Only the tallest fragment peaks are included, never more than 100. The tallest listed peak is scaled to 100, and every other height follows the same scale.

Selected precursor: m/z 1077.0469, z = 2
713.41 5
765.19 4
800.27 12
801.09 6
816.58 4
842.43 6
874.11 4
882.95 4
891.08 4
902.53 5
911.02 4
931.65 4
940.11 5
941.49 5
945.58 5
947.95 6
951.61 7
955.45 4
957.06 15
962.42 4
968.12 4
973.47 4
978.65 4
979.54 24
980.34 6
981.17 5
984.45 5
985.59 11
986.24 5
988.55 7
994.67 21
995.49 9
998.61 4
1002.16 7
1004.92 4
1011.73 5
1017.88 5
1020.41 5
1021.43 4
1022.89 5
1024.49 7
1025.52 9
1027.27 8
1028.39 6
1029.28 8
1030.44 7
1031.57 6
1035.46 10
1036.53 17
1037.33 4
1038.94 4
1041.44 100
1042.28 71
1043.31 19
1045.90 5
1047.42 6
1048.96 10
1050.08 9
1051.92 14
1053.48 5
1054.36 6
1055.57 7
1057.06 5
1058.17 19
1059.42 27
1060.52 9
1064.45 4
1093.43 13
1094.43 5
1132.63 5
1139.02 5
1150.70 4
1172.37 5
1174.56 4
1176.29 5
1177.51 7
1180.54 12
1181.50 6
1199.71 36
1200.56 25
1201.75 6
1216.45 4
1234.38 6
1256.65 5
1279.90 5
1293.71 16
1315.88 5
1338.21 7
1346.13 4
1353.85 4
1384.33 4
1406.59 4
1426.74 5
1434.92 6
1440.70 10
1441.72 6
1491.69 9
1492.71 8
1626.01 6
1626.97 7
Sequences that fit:
1) TPTEVNAFLSNPTTYISAAR | 85%
PTMs: none | Formula: C95H149N25O32 | Theoretical neutral mass: 2152.0800 Da | Intensity explained: 15% | Backbone bonds with an ion: 5 of 19 | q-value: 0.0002
Assignments:
713.41,b7
842.43,b8-H2O
955.45,b9-H2O
962.42,y9-NH3
973.47,b9
979.54,y9
980.34,y9 isotope
1060.52,b10
1093.43,y10
1094.43,y10 isotope
1174.56,b11
1180.54,y11
1181.50,y11 isotope
1293.71,y12
1440.70,y13
1441.72,y13 isotope

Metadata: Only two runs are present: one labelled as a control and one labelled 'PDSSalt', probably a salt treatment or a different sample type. The digesting enzyme was trypsin. Frag. method: CID. Fragment m/z values are accurate only to about 0.5.